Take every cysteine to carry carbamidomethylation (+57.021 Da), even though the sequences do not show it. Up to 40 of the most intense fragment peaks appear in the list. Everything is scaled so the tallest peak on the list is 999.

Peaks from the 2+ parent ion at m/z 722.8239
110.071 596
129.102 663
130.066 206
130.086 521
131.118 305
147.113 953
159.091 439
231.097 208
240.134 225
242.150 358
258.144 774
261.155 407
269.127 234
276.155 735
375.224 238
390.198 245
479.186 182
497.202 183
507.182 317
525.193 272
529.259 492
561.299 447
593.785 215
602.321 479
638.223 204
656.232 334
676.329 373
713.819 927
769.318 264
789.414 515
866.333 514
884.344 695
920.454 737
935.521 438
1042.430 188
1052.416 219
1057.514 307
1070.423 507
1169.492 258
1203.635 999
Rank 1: EEEHMIDWVEK
Confidence in the match: 99%
Modifications: none | Monoisotopic mass: 1443.6340 Da | Cleavages seen: 9 of 10 | Species: Mus musculus | Residues whose order the peaks leave open: none
Peak assignments: imm(H) = 110.071 | y1-H2O = 129.102 | y1-NH3 = 130.086 | y1 = 147.113 | imm(W) = 159.091 | a2 = 231.097 | y2-H2O = 258.144 | y2 = 276.155 | y3 = 375.224 | a4 = 497.202 | b4-H2O = 507.182 | b4 = 525.193 | y8++ = 529.259 | y4 = 561.299 | y9++ = 593.785 | b5-H2O = 638.223 | b5 = 656.232 | y5 = 676.329 | precursor-H2O++ = 713.819 | b6 = 769.318 | y6 = 789.414 | b7-H2O = 866.333 | b7 = 884.344 | y7 = 920.454 | a8 = 1042.430 | b8-H2O = 1052.416 | y8 = 1057.514 | b8 = 1070.423 | b9 = 1169.492

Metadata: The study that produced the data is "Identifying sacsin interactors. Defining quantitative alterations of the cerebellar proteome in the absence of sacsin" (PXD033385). Organisms in this study: Homo sapiens and Mus musculus. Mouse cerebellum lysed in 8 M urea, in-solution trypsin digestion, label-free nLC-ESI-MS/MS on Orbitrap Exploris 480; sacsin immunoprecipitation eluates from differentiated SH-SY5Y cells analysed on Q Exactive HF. Sample conditions: strain: C57BL/6; material: cerebellum; genotype: Sacs knockout; extract: whole tissue lysate (8 M urea); method: Orbitrap Exploris 480. The digestion used trypsin. Frag. method: HCD.